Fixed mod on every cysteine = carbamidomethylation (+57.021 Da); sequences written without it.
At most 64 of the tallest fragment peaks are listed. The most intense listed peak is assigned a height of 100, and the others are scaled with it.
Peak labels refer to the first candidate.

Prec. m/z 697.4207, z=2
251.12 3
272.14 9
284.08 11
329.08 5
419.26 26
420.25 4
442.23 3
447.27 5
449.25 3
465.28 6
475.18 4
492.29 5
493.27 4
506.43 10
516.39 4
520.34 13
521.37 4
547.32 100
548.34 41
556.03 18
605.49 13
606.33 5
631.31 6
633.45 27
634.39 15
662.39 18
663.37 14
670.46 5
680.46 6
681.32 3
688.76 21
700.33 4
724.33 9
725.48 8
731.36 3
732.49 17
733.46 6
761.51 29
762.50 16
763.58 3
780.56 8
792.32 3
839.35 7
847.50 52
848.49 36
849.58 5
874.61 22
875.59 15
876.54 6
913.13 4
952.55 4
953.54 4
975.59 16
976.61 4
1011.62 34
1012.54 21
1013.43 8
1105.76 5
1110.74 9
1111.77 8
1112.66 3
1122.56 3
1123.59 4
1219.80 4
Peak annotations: 272.14 is y2; 419.26 is y3; 547.32 is y4; 662.39 is y5; 761.51 is y6; 874.61 is y7; 1011.62 is y8; 506.43 is y8²⁺; 1110.74 is y9; 556.03 is y9²⁺; 605.49 is y10²⁺; 284.08 is b3; 520.34 is b5; 633.45 is b6; 732.49 is b7; 847.50 is b8; 975.59 is b9; 1122.56 is b10; 1219.80 is b11; 1105.76 is b10-NH3; 492.29 is a5; 688.76 is prec-H2O²⁺; 420.25 is y3 iso1; 521.37 is b5 iso1; 548.34 is y4 iso1; 733.46 is b7 iso1; 762.50 is y6 iso1; 848.49 is b8 iso1; 875.59 is y7 iso1; 976.61 is b9 iso1; 1012.54 is y8 iso1
ID: ALVVHLVDKFPR (confidence 0.99)
Formula: C66H108N18O15 | Theoretical neutral mass: 1392.8242 Da | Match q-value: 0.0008 | Order not fixed by the main ion series: A1-L2

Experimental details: Species of origin: Cutibacterium granulosum DSM 20700. Digestion of the proteins employed trypsin. Note that the data were acquired on Orbitrap Fusion Lumos with CID fragmentation. Fragment masses are of low resolution, good to about 0.5 m/z.